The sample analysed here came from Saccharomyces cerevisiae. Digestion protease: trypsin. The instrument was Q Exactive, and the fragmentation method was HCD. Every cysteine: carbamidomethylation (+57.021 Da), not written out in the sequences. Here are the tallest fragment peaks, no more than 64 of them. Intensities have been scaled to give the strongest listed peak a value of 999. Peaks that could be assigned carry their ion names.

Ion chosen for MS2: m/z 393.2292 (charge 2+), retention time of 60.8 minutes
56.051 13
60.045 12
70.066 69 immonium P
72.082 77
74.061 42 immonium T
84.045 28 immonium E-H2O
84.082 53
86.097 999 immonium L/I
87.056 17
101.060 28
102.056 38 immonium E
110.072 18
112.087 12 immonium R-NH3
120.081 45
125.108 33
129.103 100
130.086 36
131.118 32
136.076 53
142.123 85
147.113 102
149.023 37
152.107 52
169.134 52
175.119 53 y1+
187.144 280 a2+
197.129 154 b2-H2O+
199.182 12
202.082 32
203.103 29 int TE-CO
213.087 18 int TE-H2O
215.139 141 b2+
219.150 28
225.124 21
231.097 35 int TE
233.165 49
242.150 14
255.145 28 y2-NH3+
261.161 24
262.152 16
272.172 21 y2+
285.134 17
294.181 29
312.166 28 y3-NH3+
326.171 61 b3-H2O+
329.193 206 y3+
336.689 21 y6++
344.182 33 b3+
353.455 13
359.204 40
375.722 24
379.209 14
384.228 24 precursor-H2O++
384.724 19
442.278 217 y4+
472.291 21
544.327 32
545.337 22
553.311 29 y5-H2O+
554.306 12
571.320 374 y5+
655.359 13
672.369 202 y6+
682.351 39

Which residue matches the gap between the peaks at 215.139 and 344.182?
Here the gap is 129.043, a match for glutamate (E) with its residue mass of 129.043.

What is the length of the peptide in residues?
The peptide is 7 residues long.

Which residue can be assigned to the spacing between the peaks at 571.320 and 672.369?
A residue mass of 101.048, that of threonine (T), matches the observed gap of 101.049.

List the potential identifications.
- LTELGPR	secure

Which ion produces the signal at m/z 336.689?
The peak at m/z 336.689 is assigned to y6++, which represents the last 6 residues (TELGPR), charge 2+.

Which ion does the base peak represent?
The ion at m/z 86.097 is immonium L/I, corresponding to the immonium ion of leucine or isoleucine.

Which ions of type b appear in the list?
b2 and b3.

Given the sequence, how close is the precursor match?
The mass error is -0.6 ppm, as the calculated m/z is 393.2294.